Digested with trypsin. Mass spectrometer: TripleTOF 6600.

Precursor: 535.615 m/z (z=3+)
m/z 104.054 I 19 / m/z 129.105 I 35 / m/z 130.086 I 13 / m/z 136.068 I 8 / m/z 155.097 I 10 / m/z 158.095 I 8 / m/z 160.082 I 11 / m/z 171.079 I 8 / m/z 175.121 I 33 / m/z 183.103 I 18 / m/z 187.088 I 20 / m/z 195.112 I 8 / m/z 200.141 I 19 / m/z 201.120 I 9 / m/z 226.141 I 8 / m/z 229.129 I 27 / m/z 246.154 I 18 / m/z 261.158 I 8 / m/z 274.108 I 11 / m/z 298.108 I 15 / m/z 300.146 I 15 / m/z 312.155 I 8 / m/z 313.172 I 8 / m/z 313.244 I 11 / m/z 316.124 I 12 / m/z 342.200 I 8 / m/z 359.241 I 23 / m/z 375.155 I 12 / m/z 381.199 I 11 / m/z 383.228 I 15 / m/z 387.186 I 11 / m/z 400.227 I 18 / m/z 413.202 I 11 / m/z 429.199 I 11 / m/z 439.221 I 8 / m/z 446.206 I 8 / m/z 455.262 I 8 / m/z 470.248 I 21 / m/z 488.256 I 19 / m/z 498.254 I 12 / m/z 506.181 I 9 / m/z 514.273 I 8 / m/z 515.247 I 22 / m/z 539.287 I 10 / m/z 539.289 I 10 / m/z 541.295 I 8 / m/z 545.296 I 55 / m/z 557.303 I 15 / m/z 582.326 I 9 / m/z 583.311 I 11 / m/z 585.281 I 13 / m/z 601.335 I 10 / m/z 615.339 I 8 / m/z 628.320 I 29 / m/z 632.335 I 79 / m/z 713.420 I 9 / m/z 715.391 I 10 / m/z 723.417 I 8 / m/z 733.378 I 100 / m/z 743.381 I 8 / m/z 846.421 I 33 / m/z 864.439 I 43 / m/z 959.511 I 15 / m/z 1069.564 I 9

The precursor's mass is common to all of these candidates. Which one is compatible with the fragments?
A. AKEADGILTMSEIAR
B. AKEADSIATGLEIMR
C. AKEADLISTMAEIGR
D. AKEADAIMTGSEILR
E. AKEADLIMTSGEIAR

E = AKEADLIMTSGEIAR. The counts of b and y ions that match are 6 for A, 4 for B, 7 for C, 4 for D and 11 for E.

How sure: 99%
Peak annotations:
| m/z | ion |
|---|---|
| 175.12 | y1 |
| 246.15 | y2 |
| 359.24 | y3 |
| 545.30 | y5 |
| 632.34 | y6 |
| 733.38 | y7 |
| 864.44 | y8 |
| 200.14 | b2 |
| 400.23 | b4 |
| 515.25 | b5 |
| 628.32 | b6 |
| 158.10 | y1-NH3 |
| 229.13 | y2-NH3 |
| 846.42 | y8-H2O |
| 959.51 | y9-H2O |
| 312.16 | b3-NH3 |
| 723.42 | b7-H2O |
| 342.20 | internal DLI |
| 387.19 | internal SGEI |
| 429.20 | internal EADL |
| 104.05 | imm. M |